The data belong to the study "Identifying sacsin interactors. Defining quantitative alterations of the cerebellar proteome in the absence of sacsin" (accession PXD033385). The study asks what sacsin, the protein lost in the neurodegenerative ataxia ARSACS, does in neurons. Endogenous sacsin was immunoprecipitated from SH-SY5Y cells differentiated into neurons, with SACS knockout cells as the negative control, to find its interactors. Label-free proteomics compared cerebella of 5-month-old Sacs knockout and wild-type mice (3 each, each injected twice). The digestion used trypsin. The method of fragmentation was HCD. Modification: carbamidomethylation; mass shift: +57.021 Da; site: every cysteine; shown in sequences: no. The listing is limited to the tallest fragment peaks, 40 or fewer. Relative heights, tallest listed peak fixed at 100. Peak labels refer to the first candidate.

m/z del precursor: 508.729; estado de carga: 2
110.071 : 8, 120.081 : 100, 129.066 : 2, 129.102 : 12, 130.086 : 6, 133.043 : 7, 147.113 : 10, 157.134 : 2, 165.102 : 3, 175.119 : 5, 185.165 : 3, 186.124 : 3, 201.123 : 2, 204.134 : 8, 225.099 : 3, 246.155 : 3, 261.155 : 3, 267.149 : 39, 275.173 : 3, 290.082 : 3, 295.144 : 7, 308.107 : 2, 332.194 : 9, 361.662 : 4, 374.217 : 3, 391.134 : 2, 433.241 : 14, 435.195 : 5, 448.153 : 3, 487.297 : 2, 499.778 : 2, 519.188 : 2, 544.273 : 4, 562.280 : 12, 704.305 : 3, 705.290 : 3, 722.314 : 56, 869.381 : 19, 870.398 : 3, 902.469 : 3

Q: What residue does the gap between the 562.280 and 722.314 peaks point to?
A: The residue matching the gap of 160.034 is cysteine (C) with carbamidomethylation, residue mass 160.031.

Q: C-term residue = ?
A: That is lysine (K).

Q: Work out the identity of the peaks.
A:
  147.113 y1
  204.134 y2
  275.173 y3
  332.194 y4
  433.241 y5
  562.280 y6
  722.314 y7
  361.662 y7(2+)
  869.381 y8
  435.195 y8(2+)
  295.144 b2
  129.102 y1-18
  130.086 y1-17
  186.124 y2-18
  544.273 y6-18
  704.305 y7-18
  705.290 y7-17
  267.149 a2
  129.066 int(GA)
  290.082 int(CE)
  308.107 int(FC)
  448.153 int(CETG)
  120.081 imm. F
  133.043 imm. C(cam)

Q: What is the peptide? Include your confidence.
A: FFCETGAGK
P(correct): 99%